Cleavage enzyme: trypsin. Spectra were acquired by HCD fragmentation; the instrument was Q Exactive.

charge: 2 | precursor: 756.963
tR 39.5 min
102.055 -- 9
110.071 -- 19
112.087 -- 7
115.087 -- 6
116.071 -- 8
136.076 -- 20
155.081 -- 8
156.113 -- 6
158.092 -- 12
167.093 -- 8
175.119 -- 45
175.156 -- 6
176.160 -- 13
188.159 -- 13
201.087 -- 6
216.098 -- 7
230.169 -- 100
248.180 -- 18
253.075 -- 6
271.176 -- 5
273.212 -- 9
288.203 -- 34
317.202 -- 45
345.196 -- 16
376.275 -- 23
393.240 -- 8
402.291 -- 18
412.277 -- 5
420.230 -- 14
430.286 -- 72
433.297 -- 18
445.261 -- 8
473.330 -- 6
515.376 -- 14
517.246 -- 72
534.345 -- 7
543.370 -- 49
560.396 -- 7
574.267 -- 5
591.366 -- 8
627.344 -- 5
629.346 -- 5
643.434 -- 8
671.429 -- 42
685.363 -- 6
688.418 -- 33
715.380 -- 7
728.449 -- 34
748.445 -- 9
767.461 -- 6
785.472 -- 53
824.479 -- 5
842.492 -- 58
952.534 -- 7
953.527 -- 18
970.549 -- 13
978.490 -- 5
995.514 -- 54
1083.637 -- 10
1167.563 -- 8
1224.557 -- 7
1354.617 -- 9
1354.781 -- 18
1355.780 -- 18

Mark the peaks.
| m/z | ion |
|---|---|
| 155.08 | internal GP |
| 216.10 | internal GTG |
| 230.17 | whole tag |
| 317.20 | b1 |
| 376.28 | y1 |
| 393.24 | y6 2+ |
| 402.29 | a2 |
| 412.28 | b2-H2O |
| 430.29 | b2 |
| 433.30 | y2 |
| 515.38 | a3 |
| 534.35 | y3 |
| 543.37 | b3 |
| 591.37 | y4 |
| 643.43 | a4 |
| 671.43 | b4 |
| 688.42 | y5 |
| 728.45 | b5 |
| 748.45 | parent-NH3 2+ |
| 767.46 | y6-H2O |
| 785.47 | y6 |
| 824.48 | y7-H2O |
| 842.49 | y7 |
| 952.53 | y8-H2O |
| 953.53 | y8-NH3 |
| 970.55 | y8 |
| 1083.64 | y9 |

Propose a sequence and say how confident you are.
{"(tmt)-SLIQGPPGTGK(tmt)": "99%"}